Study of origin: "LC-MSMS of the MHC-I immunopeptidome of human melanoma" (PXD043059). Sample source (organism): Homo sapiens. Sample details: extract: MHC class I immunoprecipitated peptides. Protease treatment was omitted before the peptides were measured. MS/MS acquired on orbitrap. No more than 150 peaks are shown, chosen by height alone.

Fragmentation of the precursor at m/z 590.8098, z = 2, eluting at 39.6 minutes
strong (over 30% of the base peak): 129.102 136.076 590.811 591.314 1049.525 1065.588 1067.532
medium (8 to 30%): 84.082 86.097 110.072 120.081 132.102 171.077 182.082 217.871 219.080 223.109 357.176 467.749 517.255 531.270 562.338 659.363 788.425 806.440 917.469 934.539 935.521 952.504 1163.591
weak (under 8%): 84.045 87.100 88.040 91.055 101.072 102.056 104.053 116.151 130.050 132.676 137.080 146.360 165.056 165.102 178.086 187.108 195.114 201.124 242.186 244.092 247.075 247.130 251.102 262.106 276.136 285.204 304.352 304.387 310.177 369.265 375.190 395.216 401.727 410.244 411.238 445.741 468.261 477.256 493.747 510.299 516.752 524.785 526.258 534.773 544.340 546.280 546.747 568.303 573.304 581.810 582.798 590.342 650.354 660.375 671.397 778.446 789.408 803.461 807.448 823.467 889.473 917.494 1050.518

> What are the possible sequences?
DMKRKFQDL (98%)

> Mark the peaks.
590.81 precursor++, 1065.59 y8, 1049.53 b8, 84.08 imm. K-NH3, 219.08 a2, 806.44 b6, 86.10 imm. L/I, 917.47 b7-NH3, 120.08 imm. F, 467.75 b7++, 934.54 y7, 659.36 b5, 132.10 y1, 357.18 y3-H2O, 531.27 b4, 788.43 b6-H2O, 247.13 y2, 581.81 precursor-H2O++, 276.14 internal-FQ, 778.45 a6, 104.05 imm. M, 789.41 b6-NH3, 84.05 imm. Q-NH3, 650.35 y5, 244.09 internal-QD, 247.08 b2, 88.04 a1, 101.07 imm. Q, 516.75 b8-NH3++, 524.79 y8-NH3++, 544.34 internal-MKRK, 375.19 y3, 285.20 internal-KR, 807.45 b6 iso1, 395.22 y6-NH3++, 87.10 imm. L/I iso1

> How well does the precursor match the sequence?
By calculation the m/z is 590.8108, which means an error of -1.7 ppm.